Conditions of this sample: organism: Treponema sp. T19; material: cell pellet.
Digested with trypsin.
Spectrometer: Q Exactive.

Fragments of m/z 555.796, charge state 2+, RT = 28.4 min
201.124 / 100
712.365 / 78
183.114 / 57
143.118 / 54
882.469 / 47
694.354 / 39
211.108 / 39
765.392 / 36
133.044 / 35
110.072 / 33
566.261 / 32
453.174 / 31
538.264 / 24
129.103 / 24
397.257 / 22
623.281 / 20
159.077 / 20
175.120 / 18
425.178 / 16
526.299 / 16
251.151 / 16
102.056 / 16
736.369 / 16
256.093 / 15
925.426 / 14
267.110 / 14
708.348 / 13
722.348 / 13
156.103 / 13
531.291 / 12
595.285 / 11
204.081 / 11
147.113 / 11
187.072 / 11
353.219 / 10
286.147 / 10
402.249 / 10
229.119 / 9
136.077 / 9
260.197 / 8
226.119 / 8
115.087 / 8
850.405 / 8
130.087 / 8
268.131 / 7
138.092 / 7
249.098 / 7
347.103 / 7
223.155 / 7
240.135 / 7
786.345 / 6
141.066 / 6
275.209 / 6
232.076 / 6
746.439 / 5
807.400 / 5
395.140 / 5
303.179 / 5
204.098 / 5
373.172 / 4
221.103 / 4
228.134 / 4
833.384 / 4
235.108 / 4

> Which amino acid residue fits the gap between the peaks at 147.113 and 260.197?
They sit 113.084 apart, and that matches leucine or isoleucine (L/I) (residue mass 113.084).

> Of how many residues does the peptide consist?
Residues: 10.

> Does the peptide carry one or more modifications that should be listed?
No, there is none to report.

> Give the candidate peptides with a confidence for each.
EVGIGEEHLK - firm

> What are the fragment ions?
  102.056 a1
  110.072 Imm-H
  129.103 y1-H2O
  130.087 y1-NH3
  147.113 y1
  201.124 a2
  211.108 b2-H2O
  228.134 internal-GIG
  229.119 b2
  260.197 y2
  268.131 b3-H2O
  397.257 y3
  453.174 internal-GEEH
  526.299 y4
  694.354 y6-H2O
  712.365 y6
  833.384 b8-H2O
  882.469 y8
Probable second peptide in the scan: DAC(+57.02)AYEVQR, 2+, precursor 556.25. Ions: y1 175.120, b2 187.072, y2 303.179, b3 347.103, y3 402.249, y4 531.291, y6 765.392, y7 925.426